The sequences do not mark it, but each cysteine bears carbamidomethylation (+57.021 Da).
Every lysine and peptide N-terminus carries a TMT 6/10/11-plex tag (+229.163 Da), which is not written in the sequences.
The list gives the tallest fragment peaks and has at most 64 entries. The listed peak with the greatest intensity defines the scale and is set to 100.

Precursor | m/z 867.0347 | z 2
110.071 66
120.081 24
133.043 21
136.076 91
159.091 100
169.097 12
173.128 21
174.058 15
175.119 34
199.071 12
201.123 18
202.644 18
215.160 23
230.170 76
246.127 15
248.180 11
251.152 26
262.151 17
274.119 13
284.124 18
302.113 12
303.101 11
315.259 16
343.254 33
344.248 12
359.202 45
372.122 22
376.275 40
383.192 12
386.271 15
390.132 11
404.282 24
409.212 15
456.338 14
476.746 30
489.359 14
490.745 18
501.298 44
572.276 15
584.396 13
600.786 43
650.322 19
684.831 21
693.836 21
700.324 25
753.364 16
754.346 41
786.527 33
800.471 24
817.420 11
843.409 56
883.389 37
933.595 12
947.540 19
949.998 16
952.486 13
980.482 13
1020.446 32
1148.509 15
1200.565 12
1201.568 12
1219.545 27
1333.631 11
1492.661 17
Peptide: LIQSEFPSLLK (firm, 99%)
Modifications: only the fixed ones
Calculated mass: 1732.0541 Da
Share of listed intensity explained: 20%
Cleavages seen: 7 of 10
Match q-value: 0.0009
Protein match: Protein S100-G (S100g, P97816)
Location: 35-45
Neutral mass: 1732.055 Da
Specificity: one end was not made by the enzyme
Stretches of unproven order: S4-E5, P7-L9
Matched peaks: Imm-F 120.081; intact tag 230.170; a1 315.259; b1 343.254; y1 376.275; b2 456.338; y2 489.359; b3 584.396; y5 786.527; b5 800.471; y6 933.595; b6 947.540

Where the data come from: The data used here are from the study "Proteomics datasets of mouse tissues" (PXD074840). The sample derives from Mus musculus. Sample conditions: strain: C57BL/6N; sex: male and female mixed in TMT set. Protease used: trypsin. The mass spectrometer used was Orbitrap Exploris 240, with HCD as the fragmentation method.